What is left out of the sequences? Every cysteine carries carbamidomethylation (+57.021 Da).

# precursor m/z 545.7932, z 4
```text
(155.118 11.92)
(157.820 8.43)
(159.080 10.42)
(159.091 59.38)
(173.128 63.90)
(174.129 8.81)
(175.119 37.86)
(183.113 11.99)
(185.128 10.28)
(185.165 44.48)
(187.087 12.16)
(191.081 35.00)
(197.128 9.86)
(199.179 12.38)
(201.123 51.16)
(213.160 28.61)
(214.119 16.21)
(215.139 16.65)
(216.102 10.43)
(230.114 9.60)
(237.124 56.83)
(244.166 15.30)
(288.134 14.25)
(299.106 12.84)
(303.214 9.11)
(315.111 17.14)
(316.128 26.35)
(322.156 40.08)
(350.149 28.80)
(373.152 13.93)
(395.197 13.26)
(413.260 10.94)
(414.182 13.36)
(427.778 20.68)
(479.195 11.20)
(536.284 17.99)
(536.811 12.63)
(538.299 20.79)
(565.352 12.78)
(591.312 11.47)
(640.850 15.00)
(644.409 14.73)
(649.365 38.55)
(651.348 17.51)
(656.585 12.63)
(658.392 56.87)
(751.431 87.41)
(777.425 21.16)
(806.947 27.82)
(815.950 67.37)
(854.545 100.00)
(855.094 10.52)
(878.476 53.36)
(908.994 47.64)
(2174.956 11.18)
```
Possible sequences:
- VTYWEWGEFKPLEIVKR - 0.99
Formula: C106H154N24O26 | Calculated monoisotopic mass: 2179.1466 Da | Error: -1.3 ppm | Bond coverage: 10 of 16 | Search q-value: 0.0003 | From protein: Molybdopterin-guainine dinucleotide biosynthesis protein B (mobB, O67345) | Location: 70-86 | Species: Aquifex aeolicus | Order taken from the database: V1-T2, G7-E8, F9-K10, P11-L12, E13-V15
Ion assignments:
| m/z | ion |
|---|---|
| 159.091 | imm W |
| 173.128 | a2 |
| 175.119 | y1 |
| 183.113 | b2-H2O |
| 185.165 | int IV-CO |
| 201.123 | b2 |
| 213.160 | int IV |
| 288.134 | int WE-CO |
| 303.214 | y2 |
| 316.128 | int WE |
| 322.156 | int YW-CO |
| 350.149 | int YW |
| 373.152 | int EWG |
| 427.778 | y7^2 |
| 479.195 | int YWE |
| 565.352 | y9^2 |
| 644.409 | y5 |
| 658.392 | y11^2 |
| 751.431 | y12^2 |
| 806.947 | y13-H2O^2 |
| 815.950 | y13^2 |
| 854.545 | y7 |
| 908.994 | y14^2 |

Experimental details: Sample: Aquifex aeolicus. Sample conditions: strain: VF5; material: cells; medium: SME mineral medium with H2/CO2 and thiosulfate; time: late exponential phase; extract: soluble fraction. Enzyme: trypsin. Instrument used: Q Exactive. Fragmentation used: HCD.